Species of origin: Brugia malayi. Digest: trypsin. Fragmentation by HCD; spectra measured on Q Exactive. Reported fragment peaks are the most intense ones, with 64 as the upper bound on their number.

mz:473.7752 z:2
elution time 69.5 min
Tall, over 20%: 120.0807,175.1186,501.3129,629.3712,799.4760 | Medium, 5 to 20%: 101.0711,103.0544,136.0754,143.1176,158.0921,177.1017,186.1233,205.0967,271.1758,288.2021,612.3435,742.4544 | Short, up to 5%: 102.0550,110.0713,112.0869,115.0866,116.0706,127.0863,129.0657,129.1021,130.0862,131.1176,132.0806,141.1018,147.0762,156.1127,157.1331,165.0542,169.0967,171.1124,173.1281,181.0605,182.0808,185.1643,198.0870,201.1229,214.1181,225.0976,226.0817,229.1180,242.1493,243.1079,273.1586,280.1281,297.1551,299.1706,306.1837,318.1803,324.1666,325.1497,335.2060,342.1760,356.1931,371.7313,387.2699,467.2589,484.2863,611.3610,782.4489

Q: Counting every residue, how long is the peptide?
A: The peptide has 8 residues.

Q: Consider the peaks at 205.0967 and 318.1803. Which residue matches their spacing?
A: With a residue mass of 113.0841, leucine or isoleucine (L/I) matches the gap of 113.0836.

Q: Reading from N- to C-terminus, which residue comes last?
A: R = arginine.

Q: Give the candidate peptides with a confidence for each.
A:
1. FGLQNVLR | 99%

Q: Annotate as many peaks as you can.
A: y1 = 175.1186; y2 = 288.2021; y3 = 387.2699; y4 = 501.3129; y5 = 629.3712; y6 = 742.4544; y6^2 = 371.7313; y7 = 799.4760; b2 = 205.0967; b3 = 318.1803; y1-NH3 = 158.0921; y2-NH3 = 271.1758; y4-NH3 = 484.2863; y5-NH3 = 612.3435; y7-NH3 = 782.4489; a2 = 177.1017; int. GL-CO = 143.1176; int. GL = 171.1124; int. NV-CO = 186.1233; int. NV = 214.1181; int. LQ = 242.1493; int. QN = 243.1079; int. GLQ = 299.1706; int. QNV = 342.1760; int. LQN = 356.1931; imm(Q) = 101.0711; imm(R-NH3) = 112.0869; imm(F) = 120.0807

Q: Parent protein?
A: Bm3467 (Bm3467, A0A158PXG5), residues 257 to 264; it is shared, with other genes numbering 3.

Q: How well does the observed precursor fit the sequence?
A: The theoretical value, m/z 473.7771, yields a relative error of -4.0 ppm.

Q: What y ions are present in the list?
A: y1, y2, y3, y4, y5, y6 and y7.